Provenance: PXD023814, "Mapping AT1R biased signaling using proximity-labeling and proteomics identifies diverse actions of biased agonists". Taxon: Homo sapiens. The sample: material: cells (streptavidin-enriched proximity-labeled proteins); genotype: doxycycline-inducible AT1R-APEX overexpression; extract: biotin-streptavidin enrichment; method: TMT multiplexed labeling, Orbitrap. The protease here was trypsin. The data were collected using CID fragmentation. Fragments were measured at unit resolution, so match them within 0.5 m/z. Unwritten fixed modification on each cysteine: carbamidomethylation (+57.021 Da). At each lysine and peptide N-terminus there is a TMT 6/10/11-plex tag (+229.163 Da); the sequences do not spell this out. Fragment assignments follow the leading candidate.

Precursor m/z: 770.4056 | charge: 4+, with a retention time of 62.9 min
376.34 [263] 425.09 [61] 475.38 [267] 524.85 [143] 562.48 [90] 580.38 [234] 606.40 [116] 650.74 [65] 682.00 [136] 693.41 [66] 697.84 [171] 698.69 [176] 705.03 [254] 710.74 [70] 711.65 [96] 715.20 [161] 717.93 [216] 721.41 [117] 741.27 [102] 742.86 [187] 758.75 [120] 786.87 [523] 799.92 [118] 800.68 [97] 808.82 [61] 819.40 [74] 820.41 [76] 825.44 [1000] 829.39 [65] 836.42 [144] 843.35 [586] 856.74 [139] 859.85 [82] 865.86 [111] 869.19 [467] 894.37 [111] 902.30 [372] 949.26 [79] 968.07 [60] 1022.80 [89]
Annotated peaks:
376.34,y1
475.38,y2
606.40,y3
721.41,y4
836.42,y5
697.84,y10++
717.93,b12++
524.85,b13+++
843.35,b14++
562.48,b14+++
710.74,b18+++
825.44,b21+++
869.19,b22+++
819.40,y5-NH3
693.41,b5-H2O
820.41,a6
786.87,b13++ or b20+++
Candidate: VEPVGHADTGLEHIPNFSLDDMVK
How sure: very strong
Mods: only the fixed ones
Elemental formula: C131[13C]8H218N32[15N]2O42S
Calculated mass: 3077.5898 Da
Precursor error: +1.1 ppm
Intensity explained: 60%
Bond coverage: 9 of 23
Species: Homo sapiens
Neutral mass: 3077.593 Da